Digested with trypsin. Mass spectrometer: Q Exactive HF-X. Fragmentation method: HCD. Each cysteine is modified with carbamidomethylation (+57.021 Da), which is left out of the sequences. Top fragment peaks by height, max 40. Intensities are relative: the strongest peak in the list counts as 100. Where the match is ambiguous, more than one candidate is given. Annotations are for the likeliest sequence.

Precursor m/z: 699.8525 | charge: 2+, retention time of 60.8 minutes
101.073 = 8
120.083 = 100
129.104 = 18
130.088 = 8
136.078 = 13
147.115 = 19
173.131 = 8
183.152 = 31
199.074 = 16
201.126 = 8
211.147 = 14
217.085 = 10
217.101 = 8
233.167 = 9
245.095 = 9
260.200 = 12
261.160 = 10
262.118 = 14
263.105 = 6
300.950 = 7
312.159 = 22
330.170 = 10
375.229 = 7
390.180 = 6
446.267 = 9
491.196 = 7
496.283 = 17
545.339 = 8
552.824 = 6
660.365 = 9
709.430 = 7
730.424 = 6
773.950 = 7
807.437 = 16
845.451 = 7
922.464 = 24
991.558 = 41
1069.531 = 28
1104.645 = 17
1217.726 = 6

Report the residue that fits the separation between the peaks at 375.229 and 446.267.
The peaks are 71.038 apart, matching alanine (A) with residue mass 71.037.

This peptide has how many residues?
Number of residues: 12.

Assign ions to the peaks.
immonium F	120.083
y1-H2O+	129.104
y1-NH3+	130.088
y1+	147.115
internal SI-CO	173.131
b2-H2O+	199.074
internal SI	201.126
b2+	217.085
y2+	260.200
internal FD	263.105
b3-H2O+	312.159
b3+	330.170
y3+	375.229
y4+	446.267
y5+	545.339
y6+	660.365
y7+	807.437
y8+	922.464
y9+	1069.531

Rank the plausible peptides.
ESIFDFDVADIK [firm, 99%]
Likely co-fragmented peptide: FNQYESLILPLKDYLDK, charge 3, m/z 700.38; its peaks: b3+ 390.180, y8+ 991.558, y9+ 1104.645, y10+ 1217.726